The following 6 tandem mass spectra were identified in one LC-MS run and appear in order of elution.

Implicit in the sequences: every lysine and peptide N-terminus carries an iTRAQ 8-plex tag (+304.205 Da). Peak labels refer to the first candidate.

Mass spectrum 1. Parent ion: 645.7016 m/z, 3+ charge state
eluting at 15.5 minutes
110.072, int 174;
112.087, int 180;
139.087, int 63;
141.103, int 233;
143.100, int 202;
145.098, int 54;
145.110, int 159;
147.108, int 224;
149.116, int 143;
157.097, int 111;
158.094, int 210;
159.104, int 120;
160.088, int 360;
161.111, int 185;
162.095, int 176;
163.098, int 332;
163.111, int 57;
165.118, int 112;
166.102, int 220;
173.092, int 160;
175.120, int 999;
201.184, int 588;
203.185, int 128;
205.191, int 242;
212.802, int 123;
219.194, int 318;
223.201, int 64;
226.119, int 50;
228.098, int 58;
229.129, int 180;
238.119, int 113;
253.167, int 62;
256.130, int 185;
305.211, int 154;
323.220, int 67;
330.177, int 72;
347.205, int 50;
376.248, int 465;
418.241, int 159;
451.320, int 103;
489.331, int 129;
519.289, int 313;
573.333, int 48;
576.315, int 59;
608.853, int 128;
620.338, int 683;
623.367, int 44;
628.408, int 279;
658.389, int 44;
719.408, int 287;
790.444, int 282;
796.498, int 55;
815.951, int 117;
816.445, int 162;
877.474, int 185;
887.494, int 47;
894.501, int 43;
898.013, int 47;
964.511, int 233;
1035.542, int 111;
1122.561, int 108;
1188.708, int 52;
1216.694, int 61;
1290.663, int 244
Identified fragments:
175.12 y(1)
620.34 y(6)
376.25 b(1)
519.29 y(5)
719.41 y(7)
790.44 y(8)
628.41 b(3)-17
1290.66 y(14)
964.51 y(10)
158.09 y(1)-17
877.47 y(9)
256.13 internal PAS
112.09 imm(R-17)
229.13 y(2)-17
173.09 internal TA
418.24 y(4)
305.21 tag ion
489.33 b(2)
608.85 b(10)^2+
238.12 internal PAS-18
1035.54 y(11)
1122.56 y(12)
330.18 y(3)-17
323.22 b(3)^2+
1216.69 b(10)
796.50 b(5)-17
145.10 internal TA-28
1188.71 a(10)
347.21 y(3)
573.33 b(9)^2+
658.39 b(11)^2+
Suggested sequence: ALRPASASSAVTTATAR
Chance of being right: 99%
Modifications: only the fixed ones; Chemical formula: C74[13C]7H143N26[15N]O27; Species: Acanthochromis polyacanthus; Neutral mass: 1934.083 Da

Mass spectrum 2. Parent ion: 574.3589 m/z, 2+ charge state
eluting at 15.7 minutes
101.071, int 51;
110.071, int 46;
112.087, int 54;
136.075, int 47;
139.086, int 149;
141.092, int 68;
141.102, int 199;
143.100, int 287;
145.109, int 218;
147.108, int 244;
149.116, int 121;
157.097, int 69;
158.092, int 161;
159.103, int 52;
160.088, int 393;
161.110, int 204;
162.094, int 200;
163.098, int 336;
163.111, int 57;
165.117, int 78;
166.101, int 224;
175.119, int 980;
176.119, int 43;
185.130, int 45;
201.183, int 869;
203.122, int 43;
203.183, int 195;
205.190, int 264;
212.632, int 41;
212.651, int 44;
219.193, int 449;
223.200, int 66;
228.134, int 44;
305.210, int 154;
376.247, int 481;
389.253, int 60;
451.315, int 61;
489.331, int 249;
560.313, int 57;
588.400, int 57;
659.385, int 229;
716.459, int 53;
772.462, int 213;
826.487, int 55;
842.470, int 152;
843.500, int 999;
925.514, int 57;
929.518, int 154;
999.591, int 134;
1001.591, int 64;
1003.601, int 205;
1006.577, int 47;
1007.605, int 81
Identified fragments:
175.12 y(1)
376.25 b(1)
489.33 b(2)
659.39 y(6)
772.46 y(7)
158.09 y(1)-17
305.21 tag ion
588.40 b(3)
560.31 y(5)
112.09 imm(R-17)
716.46 b(4)
101.07 imm(Q)
Suggested sequence: AIVQASVR
Chance of being right: 98%
Modifications: only the fixed ones; Chemical formula: C43[13C]7H90N15[15N]O14; Neutral mass: 1146.703 Da

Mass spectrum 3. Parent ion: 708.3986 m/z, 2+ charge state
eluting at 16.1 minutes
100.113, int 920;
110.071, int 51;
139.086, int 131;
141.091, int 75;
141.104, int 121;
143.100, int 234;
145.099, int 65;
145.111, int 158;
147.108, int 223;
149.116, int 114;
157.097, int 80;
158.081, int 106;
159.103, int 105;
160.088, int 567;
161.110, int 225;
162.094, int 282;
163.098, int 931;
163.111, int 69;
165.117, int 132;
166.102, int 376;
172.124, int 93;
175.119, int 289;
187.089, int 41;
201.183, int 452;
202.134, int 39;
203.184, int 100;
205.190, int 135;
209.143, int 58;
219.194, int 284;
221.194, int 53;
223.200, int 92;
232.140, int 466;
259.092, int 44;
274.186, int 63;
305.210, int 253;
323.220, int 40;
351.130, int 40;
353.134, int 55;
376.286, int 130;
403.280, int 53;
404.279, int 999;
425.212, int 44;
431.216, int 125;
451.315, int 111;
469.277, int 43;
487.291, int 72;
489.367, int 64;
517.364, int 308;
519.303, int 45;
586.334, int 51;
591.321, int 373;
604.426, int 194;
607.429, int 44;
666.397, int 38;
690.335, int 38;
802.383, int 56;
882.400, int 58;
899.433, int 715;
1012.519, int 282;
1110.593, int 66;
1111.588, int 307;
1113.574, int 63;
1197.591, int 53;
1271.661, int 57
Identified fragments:
404.28 b(1)
899.43 y(10)
232.14 y(2)
517.36 b(2)
175.12 y(1)
1012.52 y(11)
305.21 tag ion
376.29 a(1)
489.37 a(2)
882.40 y(10)-17
802.38 y(9)
425.21 internal PGGAAA
Suggested sequence: VIPGGAAAQDGR
Chance of being right: 90%
Modifications: only the fixed ones; Chemical formula: C53[13C]7H102N19[15N]O19; Neutral mass: 1414.783 Da

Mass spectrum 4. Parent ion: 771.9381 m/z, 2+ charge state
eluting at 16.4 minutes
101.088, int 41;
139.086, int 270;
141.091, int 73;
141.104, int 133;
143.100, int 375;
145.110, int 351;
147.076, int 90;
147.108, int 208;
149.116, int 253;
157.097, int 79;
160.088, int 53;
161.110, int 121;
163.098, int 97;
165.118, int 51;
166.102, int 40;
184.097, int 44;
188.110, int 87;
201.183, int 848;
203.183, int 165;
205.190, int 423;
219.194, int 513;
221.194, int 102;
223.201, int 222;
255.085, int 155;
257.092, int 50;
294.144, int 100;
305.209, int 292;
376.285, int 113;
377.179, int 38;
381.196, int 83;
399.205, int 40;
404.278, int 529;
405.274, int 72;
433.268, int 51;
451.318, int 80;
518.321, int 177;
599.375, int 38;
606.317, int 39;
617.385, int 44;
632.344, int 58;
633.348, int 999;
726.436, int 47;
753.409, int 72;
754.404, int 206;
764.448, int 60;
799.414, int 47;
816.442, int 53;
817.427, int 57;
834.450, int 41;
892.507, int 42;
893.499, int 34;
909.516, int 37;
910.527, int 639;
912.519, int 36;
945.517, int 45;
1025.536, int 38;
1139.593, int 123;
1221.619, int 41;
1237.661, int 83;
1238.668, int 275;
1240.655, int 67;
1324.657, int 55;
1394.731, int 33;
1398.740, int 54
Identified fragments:
633.35 b(3)
910.53 y(5)
404.28 b(1)
305.21 tag ion
518.32 b(2)
1139.59 y(7)
376.29 a(1)
294.14 y(2)
147.08 y(1)
817.43 b(5)
799.41 b(5)-18
726.44 y(3)
617.39 internal PSK
892.51 y(5)-18
599.38 internal PSK-18
893.50 y(5)-17
Suggested sequence: VNDPSKFQ
Chance of being right: 99%
Modifications: only the fixed ones; Chemical formula: C55[13C]14H111N17[15N]2O20; Species: Acanthochromis polyacanthus; Neutral mass: 1541.862 Da

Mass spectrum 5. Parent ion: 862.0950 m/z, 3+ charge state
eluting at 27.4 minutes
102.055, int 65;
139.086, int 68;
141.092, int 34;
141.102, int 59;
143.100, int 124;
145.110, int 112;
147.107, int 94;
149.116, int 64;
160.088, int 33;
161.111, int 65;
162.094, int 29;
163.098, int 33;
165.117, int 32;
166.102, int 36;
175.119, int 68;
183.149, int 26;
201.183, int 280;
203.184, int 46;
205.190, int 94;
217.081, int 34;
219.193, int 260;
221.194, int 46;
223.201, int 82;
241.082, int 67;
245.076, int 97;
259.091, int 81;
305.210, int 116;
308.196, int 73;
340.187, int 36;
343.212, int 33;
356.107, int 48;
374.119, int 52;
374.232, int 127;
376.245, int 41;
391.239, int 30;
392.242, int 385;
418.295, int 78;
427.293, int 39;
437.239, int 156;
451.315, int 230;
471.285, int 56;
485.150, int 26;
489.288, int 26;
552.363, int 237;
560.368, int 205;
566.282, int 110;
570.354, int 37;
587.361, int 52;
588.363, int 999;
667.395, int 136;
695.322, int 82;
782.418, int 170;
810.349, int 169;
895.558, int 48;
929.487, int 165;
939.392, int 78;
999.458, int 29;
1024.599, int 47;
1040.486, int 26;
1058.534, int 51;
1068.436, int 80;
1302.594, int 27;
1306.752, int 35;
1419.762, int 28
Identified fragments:
588.36 b(3)
392.24 b(1)
552.36 y(2)
451.32 y(1)
560.37 a(3)
782.42 y(4)
929.49 y(5)
437.24 internal PPLE
667.40 y(3)
305.21 tag ion
566.28 internal PPLEE
245.08 internal ED
695.32 internal PPLEEE
259.09 internal EE
308.20 internal PPL
241.08 internal EE-18
102.06 imm(E)
471.29 b(2)-18
374.12 internal EED
1058.53 y(6)
356.11 internal EED-18
895.56 b(6)
1024.60 b(7)
570.35 b(3)-18
340.19 internal PLE
217.08 internal DT
1302.59 y(8)
489.29 b(2)
Suggested sequence: SPVPPLEEEDEEFDDTK
Chance of being right: 99%
Modifications: only the fixed ones; Chemical formula: C99[13C]14H174N24[15N]2O42; Species: Acanthochromis polyacanthus; Neutral mass: 2583.263 Da

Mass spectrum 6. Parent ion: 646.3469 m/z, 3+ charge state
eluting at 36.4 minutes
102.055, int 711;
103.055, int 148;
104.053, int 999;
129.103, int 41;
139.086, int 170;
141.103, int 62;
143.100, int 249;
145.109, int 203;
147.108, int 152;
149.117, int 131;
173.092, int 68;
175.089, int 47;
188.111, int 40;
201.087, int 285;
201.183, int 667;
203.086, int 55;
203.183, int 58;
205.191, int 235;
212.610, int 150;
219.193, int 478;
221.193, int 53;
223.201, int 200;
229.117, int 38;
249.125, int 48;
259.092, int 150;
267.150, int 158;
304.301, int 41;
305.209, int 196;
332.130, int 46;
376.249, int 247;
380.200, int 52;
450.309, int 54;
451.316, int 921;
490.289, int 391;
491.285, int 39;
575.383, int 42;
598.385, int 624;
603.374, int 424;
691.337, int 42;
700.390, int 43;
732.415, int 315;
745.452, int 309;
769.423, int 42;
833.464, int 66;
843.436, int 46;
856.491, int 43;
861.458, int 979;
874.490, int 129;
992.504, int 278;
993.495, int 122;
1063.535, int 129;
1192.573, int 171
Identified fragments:
104.05 imm(M)
861.46 b(5)
451.32 y(1)
102.06 imm(E)
598.39 y(2)
603.37 b(3)
490.29 b(2)
732.42 b(4)
745.45 y(3)
201.09 internal AE
992.50 b(6)
376.25 b(1)
305.21 tag ion
1192.57 b(8)
259.09 internal EE
1063.54 b(7)
874.49 y(4)
173.09 internal AE-28
833.46 a(5)
203.09 internal MA
175.09 internal MA-28
856.49 y(4)-18
575.38 a(3)
Suggested sequence: ANLEEMAEFFK
Chance of being right: 99%
Modifications: only the fixed ones; Chemical formula: C74[13C]14H137N19[15N]2O25S; Neutral mass: 1936.019 Da

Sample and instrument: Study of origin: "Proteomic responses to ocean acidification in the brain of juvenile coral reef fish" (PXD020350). This one is from Acanthochromis polyacanthus. The study examines how elevated CO2 (short-term, long-term developmental and inter-generational exposure) affects the brain proteome of 5-week-old juvenile spiny damselfish whose parents were either behaviourally sensitive or tolerant to elevated CO2. Pools of three brains per treatment and parental phenotype were labelled with iTRAQ 8-plex, giving two experiments (two family lines) each mixing four CO2 treatments for two parental phenotypes. Conditions of this sample: material: whole brain; time: juvenile, 5 weeks old; extract: protein, tryptic peptides, SCX fractionated; mixed channels: control and elevated CO2 (short-term, long-term, inter-generational) for sensitive and tolerant parental phenotypes. The peptides result from digestion with trypsin. Tandem mass spectra were obtained on Q Exactive HF.